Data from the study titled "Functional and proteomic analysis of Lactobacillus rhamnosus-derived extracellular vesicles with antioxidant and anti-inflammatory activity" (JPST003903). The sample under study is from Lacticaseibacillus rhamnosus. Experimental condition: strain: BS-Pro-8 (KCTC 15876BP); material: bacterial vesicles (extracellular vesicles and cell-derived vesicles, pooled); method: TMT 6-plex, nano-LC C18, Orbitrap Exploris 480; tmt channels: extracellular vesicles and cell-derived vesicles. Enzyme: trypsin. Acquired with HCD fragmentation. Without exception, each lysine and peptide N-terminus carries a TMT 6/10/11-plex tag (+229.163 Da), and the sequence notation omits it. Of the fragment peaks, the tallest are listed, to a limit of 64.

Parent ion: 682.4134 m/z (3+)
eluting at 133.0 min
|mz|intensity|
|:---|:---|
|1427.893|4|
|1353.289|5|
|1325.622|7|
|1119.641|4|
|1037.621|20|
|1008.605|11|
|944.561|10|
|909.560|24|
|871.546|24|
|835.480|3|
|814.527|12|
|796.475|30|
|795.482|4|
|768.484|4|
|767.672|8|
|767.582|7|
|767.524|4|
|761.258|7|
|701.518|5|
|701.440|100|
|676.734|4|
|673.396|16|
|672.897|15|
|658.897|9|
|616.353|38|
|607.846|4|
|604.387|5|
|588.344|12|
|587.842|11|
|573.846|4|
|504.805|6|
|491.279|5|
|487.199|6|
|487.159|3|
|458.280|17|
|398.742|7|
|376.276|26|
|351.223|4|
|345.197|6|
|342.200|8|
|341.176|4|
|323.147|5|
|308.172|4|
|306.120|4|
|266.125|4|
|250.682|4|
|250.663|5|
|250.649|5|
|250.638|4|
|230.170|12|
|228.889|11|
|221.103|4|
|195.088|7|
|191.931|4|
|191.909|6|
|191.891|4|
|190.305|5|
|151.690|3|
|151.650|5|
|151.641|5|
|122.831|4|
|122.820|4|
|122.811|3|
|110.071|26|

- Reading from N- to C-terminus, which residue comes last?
  Residue: lysine (K).

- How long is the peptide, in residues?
  14 residues.

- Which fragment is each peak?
  y(1)+ +K 376.276
y(3)+ +LD 604.387
y(4)+ +P 701.440
y(4)++ 351.223
y(5)+ +L 814.527
y(6)+ +G 871.546
y(7)+ +H 1008.605
y(7)++ 504.805
b(1)+ +D 345.197
b(2)+ +L 458.280
b(5)+ +PQL 796.475
b(6)+ +I 909.560
b(7)+ +Q 1037.621
b(8)++ +H 587.842
b(9)++ +G 616.353
b(10)++ +L 672.897
b(13)++ +PLD 835.480
y(8)-NH3+ 1119.641
b(9)-NH3++ 607.846
a(5)+ 768.484
prec-NH3+++ 676.734
internal-HG 195.088
internal-QH 266.125
internal-HGL 308.172
internal-QHG 323.147
imm H 110.071
tag ion 230.170
b(8)++ isotope 588.344
b(10)++ isotope 673.396

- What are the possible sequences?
  DLPQLIQHGLPLDK (secure, 99%)

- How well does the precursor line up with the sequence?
  Calculation gives m/z 682.4102, hence an error of +4.7 ppm.

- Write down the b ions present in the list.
  b1, b2, b5, b6, b7, b8, b9, b10 and b13.